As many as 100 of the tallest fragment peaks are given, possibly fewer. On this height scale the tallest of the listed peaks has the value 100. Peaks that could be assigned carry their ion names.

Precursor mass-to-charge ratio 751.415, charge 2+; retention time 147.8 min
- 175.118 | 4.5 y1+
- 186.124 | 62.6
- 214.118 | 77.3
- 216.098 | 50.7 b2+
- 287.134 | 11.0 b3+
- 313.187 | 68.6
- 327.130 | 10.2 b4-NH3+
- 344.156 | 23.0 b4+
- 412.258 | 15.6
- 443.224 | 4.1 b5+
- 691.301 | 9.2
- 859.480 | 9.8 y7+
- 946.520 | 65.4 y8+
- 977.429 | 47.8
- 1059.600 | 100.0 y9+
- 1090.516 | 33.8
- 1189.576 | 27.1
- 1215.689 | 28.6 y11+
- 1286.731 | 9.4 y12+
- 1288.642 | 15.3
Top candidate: TNAGVLSTEEIIVR
Estimated confidence: about even
Other candidates: TNAGVISTEEIIVR (about even)
These differ only by I and L, which have the same mass.
Measured neutral mass: 1500.815 Da

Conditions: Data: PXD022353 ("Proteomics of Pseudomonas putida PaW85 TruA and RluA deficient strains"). Sample species: Pseudomonas putida KT2440. Sample conditions: strain: PaW85 (KT2440 isogenic); material: whole cells; genotype: truA deletion; medium: M9 glucose + casamino acids; time: mid-log phase. Proteins were cut into peptides with trypsin. Spectra were acquired on LTQ Orbitrap XL.